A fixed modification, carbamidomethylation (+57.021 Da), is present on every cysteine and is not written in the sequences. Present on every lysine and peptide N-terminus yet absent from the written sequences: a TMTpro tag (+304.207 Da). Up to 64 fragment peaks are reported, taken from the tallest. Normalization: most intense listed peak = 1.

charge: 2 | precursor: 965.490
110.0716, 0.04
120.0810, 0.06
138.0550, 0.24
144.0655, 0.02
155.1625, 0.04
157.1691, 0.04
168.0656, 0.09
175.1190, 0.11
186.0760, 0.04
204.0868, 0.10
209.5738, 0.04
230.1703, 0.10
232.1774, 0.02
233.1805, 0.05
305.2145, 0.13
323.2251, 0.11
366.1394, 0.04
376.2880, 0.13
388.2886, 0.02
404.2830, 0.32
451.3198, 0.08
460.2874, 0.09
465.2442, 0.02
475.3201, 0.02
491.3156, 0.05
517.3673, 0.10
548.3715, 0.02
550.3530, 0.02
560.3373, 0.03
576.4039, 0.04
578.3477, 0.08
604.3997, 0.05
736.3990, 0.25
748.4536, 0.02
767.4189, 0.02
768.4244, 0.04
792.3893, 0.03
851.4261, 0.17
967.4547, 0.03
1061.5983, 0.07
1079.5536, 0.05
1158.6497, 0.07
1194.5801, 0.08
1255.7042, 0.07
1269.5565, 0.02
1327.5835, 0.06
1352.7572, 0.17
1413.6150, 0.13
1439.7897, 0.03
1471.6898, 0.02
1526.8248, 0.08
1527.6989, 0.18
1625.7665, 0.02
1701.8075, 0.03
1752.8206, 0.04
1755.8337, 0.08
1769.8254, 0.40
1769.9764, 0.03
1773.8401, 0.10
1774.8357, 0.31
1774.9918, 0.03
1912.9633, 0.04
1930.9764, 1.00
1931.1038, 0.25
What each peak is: 175.1190 [y1 +R], 460.2874 [y4 +ATL], 736.3990 [y6 +FE], 851.4261 [y7 +D], 1269.5565 [y11], 1413.6150 [y13 +SG], 404.2830 [b1 +V], 517.3673 [b2 +L], 604.3997 [b3 +S], 748.4536 [b5 +GS], 1079.5536 [b8 +SED], 1194.5801 [b9 +D], 376.2880 [a1], 576.4039 [a3], 120.0810 [imm. F], 305.2145 [whole tag]
Possible sequences:
1. VLSGSSEDDFEATLR | 99%
Calculated monoisotopic mass: 1928.9652 Da; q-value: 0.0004; Source protein: Liprin-beta-2 isoform X1 (PPFIBP2, A0A9F5IDR1); Position in protein: 335-349; Organism: Python bivittatus; Precursor neutral mass: 1928.965 Da; Stretches of unproven order: S6-D8, F10-E11, A12-L14

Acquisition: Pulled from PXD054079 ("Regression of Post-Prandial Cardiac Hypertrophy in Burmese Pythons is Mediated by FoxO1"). This one is from Python bivittatus. Recorded for this sample: material: heart ventricle tissue; mixed: pooled feeding timepoints (TMT multiplex). The enzyme used for digestion was trypsin. The mass spectrometer was Q Exactive HF-X. Processing: isotope clusters collapsed and converted to charge 1; other peaks left as measured.